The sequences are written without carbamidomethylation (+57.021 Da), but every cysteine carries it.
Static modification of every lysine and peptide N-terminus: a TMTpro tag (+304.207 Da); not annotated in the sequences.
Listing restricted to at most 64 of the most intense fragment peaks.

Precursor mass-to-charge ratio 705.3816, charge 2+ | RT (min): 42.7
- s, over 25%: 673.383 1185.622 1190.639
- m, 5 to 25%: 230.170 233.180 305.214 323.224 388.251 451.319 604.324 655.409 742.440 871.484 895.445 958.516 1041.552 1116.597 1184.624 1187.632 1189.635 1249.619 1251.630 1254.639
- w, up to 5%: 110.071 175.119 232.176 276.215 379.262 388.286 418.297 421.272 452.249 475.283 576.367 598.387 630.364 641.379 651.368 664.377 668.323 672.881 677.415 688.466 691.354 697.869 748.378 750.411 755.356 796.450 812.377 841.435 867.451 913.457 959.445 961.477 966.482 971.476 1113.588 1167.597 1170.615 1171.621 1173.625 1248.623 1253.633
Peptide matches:
1) M(+15.99)SESGFK	0.90
PTMs: oxidation on M1
Calculated mass: 1408.7517 Da
Precursor error: -2.2 ppm
Bonds covered: 6 of 6
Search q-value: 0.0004
Protein match: Fibronectin (FN1, P02751)
Residues: 2315-2321
Measured neutral mass: 1408.749 Da
Residues whose order the peaks leave open: none
Interpreted peaks: 451.319 -> y1, 598.387 -> y2, 655.409 -> y3, 742.440 -> y4, 871.484 -> y5, 958.516 -> y6, 452.249 -> b1, 668.323 -> b3, 755.356 -> b4, 812.377 -> b5, 959.445 -> b6, 475.283 -> b2-64, 604.324 -> b3-64, 691.354 -> b4-64, 748.378 -> b5-64, 895.445 -> b6-64, 673.383 -> prec-64^2, 305.214 -> intact tag

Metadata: Sample origin: Homo sapiens. Digested with trypsin. Spectra were recorded on Orbitrap Exploris 480 using HCD fragmentation.